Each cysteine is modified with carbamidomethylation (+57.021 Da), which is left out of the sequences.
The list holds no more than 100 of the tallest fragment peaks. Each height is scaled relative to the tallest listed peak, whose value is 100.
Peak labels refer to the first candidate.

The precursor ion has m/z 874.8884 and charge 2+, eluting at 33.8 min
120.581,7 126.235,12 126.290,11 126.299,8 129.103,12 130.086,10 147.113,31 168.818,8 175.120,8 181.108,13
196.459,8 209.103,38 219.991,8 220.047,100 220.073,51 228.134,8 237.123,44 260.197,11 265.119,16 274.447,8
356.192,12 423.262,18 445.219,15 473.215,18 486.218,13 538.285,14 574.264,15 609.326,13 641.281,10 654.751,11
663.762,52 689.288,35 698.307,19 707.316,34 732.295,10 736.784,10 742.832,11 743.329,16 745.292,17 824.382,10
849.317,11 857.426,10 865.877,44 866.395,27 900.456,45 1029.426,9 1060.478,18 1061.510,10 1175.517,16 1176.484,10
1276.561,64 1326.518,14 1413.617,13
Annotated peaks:
147.113: y1 +K
260.197: y2 +I
423.262: y3 +Y
538.285: y4 +D
609.326: y5 +A
900.456: y8 +PGH
1060.478: y9 +C
1175.517: y10 +D
1276.561: y11 +T
1413.617: y12 +H
707.316: y12^2+
742.832: y13^2+ +A
265.119: b2 +TY
473.215: b4 +AH
574.264: b5 +T
689.288: b6 +D
849.317: b7 +C
1326.518: b12
663.762: b12^2+
745.292: b13^2+ +Y
129.103: y1-18
130.086: y1-17
698.307: y12-18^2+
654.751: b12-18^2+
237.123: a2
445.219: a4
865.877: prec-18^2+
181.108: int. AH-28
209.103: int. AH
743.329: y13^2+ isotope
Putative peptide: TYAHTDCPGHADYIK (99%)
Modified residues: only the fixed ones
Formula: C76H109N21O25S
Calculated monoisotopic mass: 1747.7624 Da
Error: -0.1 ppm
Matched intensity: 65%
Cleavages seen: 11 of 14
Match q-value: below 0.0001
Protein: Elongation factor Tu, mitochondrial (mEFTu2, Q7K3V6)
Position in protein: 121-135
Taxon: Drosophila melanogaster
Neutral mass: 1747.762 Da
Order not shown by the fragments: T1-Y2, P8-H10

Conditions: Biological source: Drosophila melanogaster. Sample details: material: flight muscle. Digested with trypsin. Fragmentation was carried out by HCD, with Q Exactive HF as the instrument.